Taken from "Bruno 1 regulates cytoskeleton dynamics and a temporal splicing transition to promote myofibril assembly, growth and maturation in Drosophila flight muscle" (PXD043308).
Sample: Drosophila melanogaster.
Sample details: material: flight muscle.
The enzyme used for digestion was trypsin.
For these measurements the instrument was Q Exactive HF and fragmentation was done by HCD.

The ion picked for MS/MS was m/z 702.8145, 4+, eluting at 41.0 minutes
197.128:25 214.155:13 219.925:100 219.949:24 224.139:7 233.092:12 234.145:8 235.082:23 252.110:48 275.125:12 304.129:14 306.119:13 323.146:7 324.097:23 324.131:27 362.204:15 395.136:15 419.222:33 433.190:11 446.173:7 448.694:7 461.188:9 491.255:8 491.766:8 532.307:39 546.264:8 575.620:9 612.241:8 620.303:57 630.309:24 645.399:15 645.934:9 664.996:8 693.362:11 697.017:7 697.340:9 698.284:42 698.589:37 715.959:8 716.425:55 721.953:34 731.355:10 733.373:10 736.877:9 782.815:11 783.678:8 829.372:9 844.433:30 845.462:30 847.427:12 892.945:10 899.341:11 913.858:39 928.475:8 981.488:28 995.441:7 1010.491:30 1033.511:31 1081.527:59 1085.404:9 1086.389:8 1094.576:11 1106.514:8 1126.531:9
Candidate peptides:
#1 DAHHHGEDGEHNVEFDHEAIIGNTK - 99%
PTMs: none
Chemical formula: C118H170N38O43
Share of listed intensity explained: 33%
Bonds covered: 13 of 24
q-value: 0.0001
From protein: Reticulocalbin-3 (CG9112, Q7K1W8)
Residues: 54-78
Observed mass: 2807.229 Da
Order not fixed by the main ion series: D1-H3, H5-D8, G9-E10, H11-N12, V13-E14, F15-D16, N23-K25
Peak assignments: 306.119 (b3-H2O), 324.131 (b3), 362.204 (y3), 419.222 (y4), 433.190 (a4), 446.173 (b12^3), 461.188 (b4), 491.766 (y9^2), 532.307 (y5), 645.399 (y6), 698.284 (b18^3), 716.425 (y7), 721.953 (b19^3), 736.877 (y13^2), 782.815 (b14^2), 845.462 (y8), 899.341 (b8), 913.858 (b16^2), 1085.404 (b10)
Probably mixed in: NHANSTSTTVLHLTPEQEK [z=3] - 252.110 (b2), 323.146 (b3), 630.309 (y5), 731.355 (y6), 1094.576 (y9)